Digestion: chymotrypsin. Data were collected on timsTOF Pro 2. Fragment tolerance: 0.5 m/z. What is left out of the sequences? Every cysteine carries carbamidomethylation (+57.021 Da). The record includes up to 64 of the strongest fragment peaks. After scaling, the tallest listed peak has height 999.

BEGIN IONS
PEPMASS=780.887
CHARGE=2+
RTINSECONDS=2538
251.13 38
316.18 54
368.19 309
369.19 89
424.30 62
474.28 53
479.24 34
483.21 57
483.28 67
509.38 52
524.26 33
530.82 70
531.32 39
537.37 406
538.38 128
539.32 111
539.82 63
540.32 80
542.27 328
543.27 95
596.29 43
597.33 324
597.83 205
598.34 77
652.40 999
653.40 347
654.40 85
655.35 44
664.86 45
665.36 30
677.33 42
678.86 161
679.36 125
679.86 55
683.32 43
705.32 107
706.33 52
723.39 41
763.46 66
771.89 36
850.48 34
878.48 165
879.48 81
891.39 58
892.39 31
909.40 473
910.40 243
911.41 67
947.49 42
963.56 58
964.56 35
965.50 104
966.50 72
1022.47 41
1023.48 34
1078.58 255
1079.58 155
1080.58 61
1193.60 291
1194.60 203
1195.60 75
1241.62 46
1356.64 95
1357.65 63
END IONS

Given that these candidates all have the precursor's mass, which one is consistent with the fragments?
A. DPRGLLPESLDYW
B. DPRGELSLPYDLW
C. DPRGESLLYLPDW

DPRGLLPESLDYW (A). Matched b and y ions by option: 18 for A, 7 for B and 5 for C.

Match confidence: 0.99
Fragment ions: [(368.19, "y2"), (369.19, "b3"), (483.28, "y3"), (539.32, "b5"), (596.29, "y4"), (597.33, "b11 2+"), (652.40, "b6"), (653.40, "b6 isotope"), (665.36, "y5-H2O"), (678.86, "b12 2+"), (683.32, "y5"), (723.39, "y12 2+"), (771.89, "precursor-H2O 2+"), (850.48, "a8"), (878.48, "b8"), (879.48, "b8 isotope"), (891.39, "y7-H2O"), (892.39, "y7-H2O isotope"), (909.40, "y7"), (910.40, "y7 isotope"), (947.49, "b9-H2O"), (965.50, "b9"), (966.50, "b9 isotope"), (1022.47, "y8"), (1023.48, "y8 isotope"), (1078.58, "b10"), (1079.58, "b10 isotope"), (1193.60, "b11"), (1194.60, "b11 isotope"), (1356.64, "b12"), (1357.65, "b12 isotope")]